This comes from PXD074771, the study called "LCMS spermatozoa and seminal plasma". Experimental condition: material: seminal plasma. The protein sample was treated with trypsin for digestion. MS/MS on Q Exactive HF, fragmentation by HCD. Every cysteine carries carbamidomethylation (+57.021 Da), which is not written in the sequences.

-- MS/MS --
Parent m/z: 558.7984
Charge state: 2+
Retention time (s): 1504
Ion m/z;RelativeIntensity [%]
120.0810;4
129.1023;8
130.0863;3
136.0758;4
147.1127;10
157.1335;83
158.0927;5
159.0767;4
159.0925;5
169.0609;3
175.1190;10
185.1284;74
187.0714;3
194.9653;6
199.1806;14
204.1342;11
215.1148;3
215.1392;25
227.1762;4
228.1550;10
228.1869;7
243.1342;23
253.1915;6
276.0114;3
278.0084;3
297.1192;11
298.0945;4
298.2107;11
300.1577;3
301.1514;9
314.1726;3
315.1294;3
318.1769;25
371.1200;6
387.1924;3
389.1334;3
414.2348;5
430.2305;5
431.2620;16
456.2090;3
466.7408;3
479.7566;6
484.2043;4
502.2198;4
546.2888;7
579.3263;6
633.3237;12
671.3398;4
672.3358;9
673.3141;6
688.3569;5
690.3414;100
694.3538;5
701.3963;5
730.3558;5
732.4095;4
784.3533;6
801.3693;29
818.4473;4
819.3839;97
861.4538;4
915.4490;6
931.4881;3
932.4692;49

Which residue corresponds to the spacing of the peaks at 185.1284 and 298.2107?
The step is 113.0823; leucine or isoleucine (L/I) has residue mass 113.0841 and matches it.

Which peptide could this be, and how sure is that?
ALIEGSDLNGK (prob. 99%)

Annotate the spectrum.
129.1023 = y(1)-H2O, 130.0863 = y(1)-NH3, 147.1127 = y(1), 157.1335 = a(2), 159.0767 = internal-EG-CO, 169.0609 = internal-EG-H2O, 185.1284 = b(2), 187.0714 = internal-EG, 199.1806 = internal-LI-CO, 204.1342 = y(2), 215.1392 = internal-IE-CO, 227.1762 = internal-LI, 243.1342 = internal-IE, 298.2107 = b(3), 300.1577 = internal-IEG, 301.1514 = y(3)-NH3, 318.1769 = y(3), 389.1334 = internal-EGSD, 414.2348 = y(4)-NH3, 431.2620 = y(4), 466.7408 = y(9) 2+, 546.2888 = y(5), 633.3237 = y(6), 672.3358 = y(7)-H2O, 673.3141 = y(7)-NH3, 690.3414 = y(7), 801.3693 = y(8)-H2O, 819.3839 = y(8), 915.4490 = y(9)-NH3, 932.4692 = y(9)

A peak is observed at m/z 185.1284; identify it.
The signal at m/z 185.1284 is annotated b(2): the first 2 residues (AL), charge 1+.

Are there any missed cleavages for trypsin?
No site was missed.